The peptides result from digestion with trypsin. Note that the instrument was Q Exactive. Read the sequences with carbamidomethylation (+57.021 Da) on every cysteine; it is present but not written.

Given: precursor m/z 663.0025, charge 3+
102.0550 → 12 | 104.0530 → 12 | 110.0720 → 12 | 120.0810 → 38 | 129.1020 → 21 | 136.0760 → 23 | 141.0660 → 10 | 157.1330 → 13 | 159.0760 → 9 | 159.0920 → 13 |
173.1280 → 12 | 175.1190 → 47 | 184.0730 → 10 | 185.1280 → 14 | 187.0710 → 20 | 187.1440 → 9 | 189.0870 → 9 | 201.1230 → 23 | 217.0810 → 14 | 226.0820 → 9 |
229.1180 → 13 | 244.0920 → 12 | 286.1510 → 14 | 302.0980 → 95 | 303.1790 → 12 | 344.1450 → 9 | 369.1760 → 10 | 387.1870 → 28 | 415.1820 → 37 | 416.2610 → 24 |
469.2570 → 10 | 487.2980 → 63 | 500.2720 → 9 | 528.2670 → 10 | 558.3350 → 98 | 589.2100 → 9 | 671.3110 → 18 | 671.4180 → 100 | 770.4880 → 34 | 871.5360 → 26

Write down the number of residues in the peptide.
Length: 18 residues.

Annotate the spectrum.
* 175.1190 = y1 +R
* 303.1790 = y2 +Q
* 416.2610 = y3 +L
* 487.2980 = y4 +A
* 558.3350 = y5 +A
* 671.4180 = y6 +L
* 770.4880 = y7 +V
* 871.5360 = y8 +T
* 187.0710 = b2 +AD
* 302.0980 = b3 +D
* 415.1820 = b4 +L
* 528.2670 = b5 +I
* 286.1510 = y2-NH3
* 159.0760 = a2
* 387.1870 = a4
* 500.2720 = a5
* 157.1330 = int. LA-CO
* 173.1280 = int. IS-CO
* 185.1280 = int. LA
* 189.0870 = int. SE-CO
* 201.1230 = int. IS
* 217.0810 = int. SE
* 226.0820 = int. EN-H2O
* 229.1180 = int. DL
* 244.0920 = int. EN
* 344.1450 = int. DDL
* 102.0550 = Imm-E

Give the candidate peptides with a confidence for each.
ADDLISEENETVLAALQR [very high]

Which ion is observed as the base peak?
What appears at m/z 671.4180 is y6, namely the last 6 residues (LAALQR), charge 1+.

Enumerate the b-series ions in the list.
b2, b3, b4 and b5.

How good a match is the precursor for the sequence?
Theoretical m/z 663.0041; mass error -2.5 ppm.